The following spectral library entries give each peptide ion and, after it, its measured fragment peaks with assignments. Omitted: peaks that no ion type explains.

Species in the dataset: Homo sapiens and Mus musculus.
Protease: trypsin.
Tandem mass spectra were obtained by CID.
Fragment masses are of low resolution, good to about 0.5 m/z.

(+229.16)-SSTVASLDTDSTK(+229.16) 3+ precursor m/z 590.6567
376.1 <38> "y1+", 381.6 <11> "b6++", 429.1 <17> "b7-H2O++"
546.2 <25> "b9++ or y3-H2O+", 584.8 <100> "prec-H2O+++", 603.6 <10> "b10++"
604.2 <12> "b4+", 647.4 <30> "b11++", 675.3 <10> "b5+"
676.1 <3> "b5+ isotope", 679.4 <10> "y4+", 680.3 <3> "y4+ isotope"
689.0 <76> "b12-H2O++", 697.8 <26> "b12++", 895.5 <6> "y6+"
Conf.: 99%

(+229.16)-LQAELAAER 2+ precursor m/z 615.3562
175.2 <7> "y1+", 315.3 <17> "a1+", 343.3 <57> "b1+"
435.2 <7> "y8-H2O++", 446.2 <8> "y4+", 542.4 <14> "b3+"
559.2 <55> "y5+", 606.1 <27> "prec-H2O++", 643.4 <9> "a4+"
671.2 <100> "b4+", 672.4 <17> "b4+ isotope", 759.1 <20> "y7+"
784.5 <38> "b5+", 855.5 <43> "b6+", 887.4 <53> "y8+"
926.4 <45> "b7+", 1055.5 <92> "b8+", 1056.4 <27> "b8+ isotope"
Conf.: 99%